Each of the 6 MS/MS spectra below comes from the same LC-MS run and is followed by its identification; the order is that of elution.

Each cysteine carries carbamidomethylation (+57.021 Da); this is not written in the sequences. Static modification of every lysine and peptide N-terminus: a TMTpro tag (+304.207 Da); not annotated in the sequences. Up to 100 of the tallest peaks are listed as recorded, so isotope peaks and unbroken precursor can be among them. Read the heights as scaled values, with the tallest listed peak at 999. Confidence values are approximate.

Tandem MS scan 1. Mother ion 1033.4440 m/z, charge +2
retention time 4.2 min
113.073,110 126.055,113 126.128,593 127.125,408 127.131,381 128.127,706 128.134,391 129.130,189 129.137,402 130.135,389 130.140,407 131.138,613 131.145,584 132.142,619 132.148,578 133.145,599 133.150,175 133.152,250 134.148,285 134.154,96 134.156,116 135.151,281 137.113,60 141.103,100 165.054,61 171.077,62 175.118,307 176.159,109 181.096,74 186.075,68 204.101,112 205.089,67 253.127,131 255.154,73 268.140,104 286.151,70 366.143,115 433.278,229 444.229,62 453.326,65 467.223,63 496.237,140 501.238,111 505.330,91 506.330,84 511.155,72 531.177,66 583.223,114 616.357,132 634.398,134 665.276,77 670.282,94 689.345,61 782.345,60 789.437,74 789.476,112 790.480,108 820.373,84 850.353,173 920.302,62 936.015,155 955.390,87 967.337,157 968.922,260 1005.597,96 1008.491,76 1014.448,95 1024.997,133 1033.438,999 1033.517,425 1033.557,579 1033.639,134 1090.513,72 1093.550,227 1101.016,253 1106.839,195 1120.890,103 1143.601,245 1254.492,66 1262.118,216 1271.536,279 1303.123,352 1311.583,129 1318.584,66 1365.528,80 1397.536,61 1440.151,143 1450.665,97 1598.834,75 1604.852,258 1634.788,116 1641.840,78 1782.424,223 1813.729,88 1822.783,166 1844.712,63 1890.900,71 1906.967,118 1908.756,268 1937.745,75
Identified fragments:
| m/z | ion |
|---|---|
| 126.128 | reporter ion |
| 127.125 | reporter ion |
| 127.131 | reporter ion |
| 128.127 | reporter ion |
| 128.134 | reporter ion |
| 129.130 | reporter ion |
| 129.137 | reporter ion |
| 130.135 | reporter ion |
| 130.140 | reporter ion |
| 131.138 | reporter ion |
| 131.145 | reporter ion |
| 132.142 | reporter ion |
| 132.148 | reporter ion |
| 133.145 | reporter ion |
| 133.150 | reporter ion |
| 133.152 | reporter ion |
| 134.148 | reporter ion |
| 134.154 | reporter ion |
| 134.156 | reporter ion |
| 135.151 | reporter ion |
| 175.118 | y1 |
| 286.151 | y2-NH3 |
| 433.278 | b1 |
| 850.353 | y6-NH3 |
| 955.390 | b5 |
| 1014.448 | y7 |
| 1033.438 | p++ |
| 1254.492 | y9-NH3 |
| 1271.536 | y9 |
Possible identities:
#1 QCSDCPFFQECQR: 0.90

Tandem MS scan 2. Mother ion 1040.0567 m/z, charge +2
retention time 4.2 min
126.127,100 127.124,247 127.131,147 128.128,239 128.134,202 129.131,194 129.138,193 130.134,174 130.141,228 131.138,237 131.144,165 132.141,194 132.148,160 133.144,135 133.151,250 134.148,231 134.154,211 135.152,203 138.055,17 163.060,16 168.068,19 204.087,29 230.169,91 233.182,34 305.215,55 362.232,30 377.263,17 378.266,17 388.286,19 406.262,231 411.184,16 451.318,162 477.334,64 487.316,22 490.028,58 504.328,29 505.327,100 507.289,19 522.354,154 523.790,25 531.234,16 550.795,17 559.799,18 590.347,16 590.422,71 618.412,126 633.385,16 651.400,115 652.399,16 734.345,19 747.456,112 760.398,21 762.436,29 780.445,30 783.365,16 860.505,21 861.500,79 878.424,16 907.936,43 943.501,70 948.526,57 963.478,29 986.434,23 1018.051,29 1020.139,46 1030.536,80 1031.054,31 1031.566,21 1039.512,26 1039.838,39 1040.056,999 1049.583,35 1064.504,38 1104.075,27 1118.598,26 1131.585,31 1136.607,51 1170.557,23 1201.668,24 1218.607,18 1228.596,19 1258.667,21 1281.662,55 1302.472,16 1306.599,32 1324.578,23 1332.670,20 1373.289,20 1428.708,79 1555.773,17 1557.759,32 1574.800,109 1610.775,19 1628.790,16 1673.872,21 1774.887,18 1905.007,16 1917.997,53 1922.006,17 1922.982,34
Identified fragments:
| m/z | ion |
|---|---|
| 126.127 | reporter ion |
| 127.124 | reporter ion |
| 127.131 | reporter ion |
| 128.128 | reporter ion |
| 128.134 | reporter ion |
| 129.131 | reporter ion |
| 129.138 | reporter ion |
| 130.134 | reporter ion |
| 130.141 | reporter ion |
| 131.138 | reporter ion |
| 131.144 | reporter ion |
| 132.141 | reporter ion |
| 132.148 | reporter ion |
| 133.144 | reporter ion |
| 133.151 | reporter ion |
| 134.148 | reporter ion |
| 134.154 | reporter ion |
| 135.152 | reporter ion |
| 305.215 | whole tag |
| 378.266 | a1 |
| 406.262 | b1 |
| 451.318 | y1 |
| 477.334 | a2 |
| 487.316 | b2-H2O |
| 505.327 | b2 |
| 522.354 | y2 |
| 590.422 | a3 |
| 618.412 | b3 |
| 633.385 | y3-H2O |
| 651.400 | y3 |
| 652.399 | y3 isotope |
| 747.456 | b4 |
| 762.436 | y4-H2O |
| 780.445 | y4 |
| 861.500 | b5 |
| 943.501 | y5 |
| 948.526 | b6 |
| 1030.536 | y6 |
| 1031.054 | p-H2O++ |
| 1040.056 | p++ |
| 1049.583 | b7 |
| 1118.598 | b8-H2O |
| 1131.585 | y7 |
| 1136.607 | b8 |
| 1218.607 | y8 |
| 1281.662 | b9-H2O |
| 1332.670 | y9 |
| 1428.708 | b10 |
| 1557.759 | b11 |
| 1574.800 | y11 |
| 1610.775 | b12-H2O |
| 1628.790 | b12 |
| 1673.872 | y12 |
Possible identities:
#1 TVLENSTSYEEAK: 0.99

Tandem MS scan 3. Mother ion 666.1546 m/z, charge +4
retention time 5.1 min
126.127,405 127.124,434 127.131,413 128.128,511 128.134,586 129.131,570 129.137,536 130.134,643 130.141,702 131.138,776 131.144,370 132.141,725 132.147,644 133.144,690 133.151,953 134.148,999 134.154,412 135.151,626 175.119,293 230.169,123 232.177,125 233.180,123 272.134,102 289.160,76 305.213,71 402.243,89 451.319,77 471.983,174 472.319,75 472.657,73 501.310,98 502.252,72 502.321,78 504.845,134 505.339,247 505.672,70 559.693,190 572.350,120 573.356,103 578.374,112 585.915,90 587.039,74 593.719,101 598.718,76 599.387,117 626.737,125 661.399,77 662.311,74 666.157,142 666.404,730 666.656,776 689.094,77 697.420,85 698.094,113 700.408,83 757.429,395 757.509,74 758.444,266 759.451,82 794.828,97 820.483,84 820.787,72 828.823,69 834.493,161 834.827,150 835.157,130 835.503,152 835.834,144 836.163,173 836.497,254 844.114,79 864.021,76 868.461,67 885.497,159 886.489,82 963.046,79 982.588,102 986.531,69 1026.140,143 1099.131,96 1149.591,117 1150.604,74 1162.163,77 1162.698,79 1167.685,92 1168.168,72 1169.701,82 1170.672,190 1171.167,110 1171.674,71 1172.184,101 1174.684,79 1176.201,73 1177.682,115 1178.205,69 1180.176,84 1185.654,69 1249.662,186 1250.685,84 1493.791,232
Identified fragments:
| m/z | ion |
|---|---|
| 126.127 | reporter ion |
| 127.124 | reporter ion |
| 127.131 | reporter ion |
| 128.128 | reporter ion |
| 128.134 | reporter ion |
| 129.131 | reporter ion |
| 129.137 | reporter ion |
| 130.134 | reporter ion |
| 130.141 | reporter ion |
| 131.138 | reporter ion |
| 131.144 | reporter ion |
| 132.141 | reporter ion |
| 132.147 | reporter ion |
| 133.144 | reporter ion |
| 133.151 | reporter ion |
| 134.148 | reporter ion |
| 134.154 | reporter ion |
| 135.151 | reporter ion |
| 175.119 | y1 |
| 272.134 | y2-NH3 |
| 289.160 | y2 |
| 305.213 | whole tag |
| 402.243 | y3 |
| 471.983 | b4+++ |
| 472.319 | b4+++ isotope |
| 472.657 | b4+++ 2nd isotope |
| 501.310 | y4 |
| 572.350 | y5 |
| 666.157 | p++++ |
| 697.420 | b10+++ |
| 700.408 | y6 |
| 757.429 | y7 |
| 868.461 | y8-NH3 |
| 885.497 | y8 |
| 963.046 | y14++ |
| 986.531 | y9 |
| 1149.591 | y10 |
| 1150.604 | y10 isotope |
| 1178.205 | b13-H2O++ |
Possible identities:
#1 KKPFVYTQGQAVLNR: 0.99

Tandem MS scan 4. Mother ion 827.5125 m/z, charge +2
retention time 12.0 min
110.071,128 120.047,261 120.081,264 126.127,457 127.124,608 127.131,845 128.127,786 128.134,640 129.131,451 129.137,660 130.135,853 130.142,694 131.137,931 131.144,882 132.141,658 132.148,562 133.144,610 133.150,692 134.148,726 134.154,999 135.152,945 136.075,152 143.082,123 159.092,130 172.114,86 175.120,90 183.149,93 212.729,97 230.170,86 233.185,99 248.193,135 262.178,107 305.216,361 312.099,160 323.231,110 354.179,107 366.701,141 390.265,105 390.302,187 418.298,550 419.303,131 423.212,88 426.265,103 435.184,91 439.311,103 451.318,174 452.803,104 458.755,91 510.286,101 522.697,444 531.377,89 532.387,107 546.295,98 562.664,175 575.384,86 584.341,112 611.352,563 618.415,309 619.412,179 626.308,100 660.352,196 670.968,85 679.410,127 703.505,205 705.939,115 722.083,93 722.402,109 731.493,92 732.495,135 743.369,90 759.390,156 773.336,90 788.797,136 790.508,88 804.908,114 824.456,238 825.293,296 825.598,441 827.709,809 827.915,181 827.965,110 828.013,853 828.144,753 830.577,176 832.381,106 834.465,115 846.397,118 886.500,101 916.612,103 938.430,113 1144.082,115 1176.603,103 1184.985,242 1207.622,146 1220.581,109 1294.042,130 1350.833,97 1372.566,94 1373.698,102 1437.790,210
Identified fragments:
| m/z | ion |
|---|---|
| 126.127 | reporter ion |
| 127.124 | reporter ion |
| 127.131 | reporter ion |
| 128.127 | reporter ion |
| 128.134 | reporter ion |
| 129.131 | reporter ion |
| 129.137 | reporter ion |
| 130.135 | reporter ion |
| 130.142 | reporter ion |
| 131.137 | reporter ion |
| 131.144 | reporter ion |
| 132.141 | reporter ion |
| 132.148 | reporter ion |
| 133.144 | reporter ion |
| 133.150 | reporter ion |
| 134.148 | reporter ion |
| 134.154 | reporter ion |
| 135.152 | reporter ion |
| 305.216 | whole tag |
| 390.302 | a1 |
| 418.298 | b1 |
| 419.303 | b1 isotope |
| 451.318 | y1 |
| 510.286 | y6-NH3++ |
| 531.377 | b2 |
| 611.352 | y2 |
| 618.415 | b3 |
| 703.505 | a4 |
| 731.493 | b4 |
| 824.456 | y4 |
| 830.577 | b5 |
Possible identities:
#1 LLSIVNVCK: 0.99

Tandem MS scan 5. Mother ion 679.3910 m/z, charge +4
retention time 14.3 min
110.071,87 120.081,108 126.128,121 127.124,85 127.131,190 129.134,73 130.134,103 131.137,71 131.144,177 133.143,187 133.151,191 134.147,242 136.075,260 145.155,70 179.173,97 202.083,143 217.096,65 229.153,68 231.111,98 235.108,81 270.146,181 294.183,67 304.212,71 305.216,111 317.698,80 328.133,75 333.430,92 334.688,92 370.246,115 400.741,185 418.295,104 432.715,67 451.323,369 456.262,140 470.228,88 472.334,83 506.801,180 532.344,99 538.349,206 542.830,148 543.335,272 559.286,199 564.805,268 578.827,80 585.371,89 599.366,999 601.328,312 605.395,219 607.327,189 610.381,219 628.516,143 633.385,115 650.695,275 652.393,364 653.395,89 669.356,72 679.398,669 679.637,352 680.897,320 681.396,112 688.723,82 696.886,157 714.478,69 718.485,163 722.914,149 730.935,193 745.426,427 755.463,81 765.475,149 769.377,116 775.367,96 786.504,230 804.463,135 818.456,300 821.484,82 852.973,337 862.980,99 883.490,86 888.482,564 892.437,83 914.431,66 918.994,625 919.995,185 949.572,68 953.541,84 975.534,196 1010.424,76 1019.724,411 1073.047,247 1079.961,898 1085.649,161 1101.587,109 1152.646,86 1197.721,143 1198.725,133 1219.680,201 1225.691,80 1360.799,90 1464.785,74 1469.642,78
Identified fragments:
| m/z | ion |
|---|---|
| 120.081 | immonium F |
| 126.128 | reporter ion |
| 127.124 | reporter ion |
| 127.131 | reporter ion |
| 129.134 | reporter ion |
| 130.134 | reporter ion |
| 131.137 | reporter ion |
| 131.144 | reporter ion |
| 133.143 | reporter ion |
| 133.151 | reporter ion |
| 134.147 | reporter ion |
| 136.075 | immonium Y |
| 317.698 | y3-H2O++ |
| 370.246 | b4-NH3++ |
| 451.323 | y1 |
| 538.349 | y2 |
| 542.830 | b7++ |
| 599.366 | b8++ |
| 652.393 | y3 |
| 653.395 | y3 isotope |
| 765.475 | y4 |
| 818.456 | b11++ |
| 852.973 | b12-H2O++ |
| 918.994 | b13++ |
| 975.534 | b14++ |
| 1197.721 | b8 |
| 1198.725 | b8 isotope |
| 1360.799 | b9 |
Possible identities:
#1 RPVVEQALYQFSNLLNSK: 0.99

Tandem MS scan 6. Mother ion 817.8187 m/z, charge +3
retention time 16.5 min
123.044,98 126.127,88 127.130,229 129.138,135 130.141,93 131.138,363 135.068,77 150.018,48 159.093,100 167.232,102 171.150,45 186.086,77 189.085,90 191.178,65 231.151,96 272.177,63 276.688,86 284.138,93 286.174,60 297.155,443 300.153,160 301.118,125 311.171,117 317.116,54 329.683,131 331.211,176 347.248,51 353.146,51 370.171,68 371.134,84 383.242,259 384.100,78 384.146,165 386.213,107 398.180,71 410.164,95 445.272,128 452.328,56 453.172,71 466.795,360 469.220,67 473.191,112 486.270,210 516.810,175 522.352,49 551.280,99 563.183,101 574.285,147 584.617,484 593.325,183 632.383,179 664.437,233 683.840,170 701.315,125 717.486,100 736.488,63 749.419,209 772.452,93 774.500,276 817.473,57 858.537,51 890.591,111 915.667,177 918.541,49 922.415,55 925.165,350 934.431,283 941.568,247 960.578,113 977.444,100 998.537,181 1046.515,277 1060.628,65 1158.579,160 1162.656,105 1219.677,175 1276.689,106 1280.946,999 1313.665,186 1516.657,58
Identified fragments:
| m/z | ion |
|---|---|
| 126.127 | reporter ion |
| 127.130 | reporter ion |
| 129.138 | reporter ion |
| 130.141 | reporter ion |
| 131.138 | reporter ion |
| 159.093 | immonium W |
| 522.352 | y2 |
| 664.437 | y4 |
| 717.486 | b4 |
| 774.500 | b5 |
| 890.591 | y6 |
| 960.578 | b6 |
| 1162.656 | b8 |
| 1219.677 | b9 |
| 1276.689 | b10 |
Possible identities:
#1 VSLLGWSDGGITALIAAAK: 0.90

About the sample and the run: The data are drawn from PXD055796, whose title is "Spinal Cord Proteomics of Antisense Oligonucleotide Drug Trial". The sample is from Homo sapiens. Experimental condition: run type: fraction series; material: spinal cord tissue; extract: high-pH reversed-phase peptide fraction; fraction: 54. The proteins were cleaved with trypsin. Mass spectrometer: Orbitrap Astral. Fragmentation method: HCD.